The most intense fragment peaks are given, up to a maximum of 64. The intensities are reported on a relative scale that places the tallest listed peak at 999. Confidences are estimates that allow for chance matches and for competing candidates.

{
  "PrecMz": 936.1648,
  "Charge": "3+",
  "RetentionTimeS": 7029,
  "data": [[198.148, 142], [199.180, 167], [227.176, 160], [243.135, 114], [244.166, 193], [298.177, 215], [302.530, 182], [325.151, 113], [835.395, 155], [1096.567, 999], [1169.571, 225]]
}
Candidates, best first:
1. LLAEAGQEDLELTLTIPSFYGTTVPK | low
Observed mass: 2805.473 Da
Fragment annotation:
  244.166 y2
  1096.567 y10
  227.176 b2
  1169.571 b11
  199.180 a2
  243.135 LE internal
  298.177 IPS internal

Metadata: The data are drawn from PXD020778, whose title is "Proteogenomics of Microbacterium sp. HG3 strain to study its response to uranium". Sampled organism(s): Microbacterium sp. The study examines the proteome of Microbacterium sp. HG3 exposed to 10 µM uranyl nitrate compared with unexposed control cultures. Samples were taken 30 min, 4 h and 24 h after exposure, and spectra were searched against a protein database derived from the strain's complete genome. Cleavage enzyme: trypsin. The instrument in this experiment was Q Exactive HF.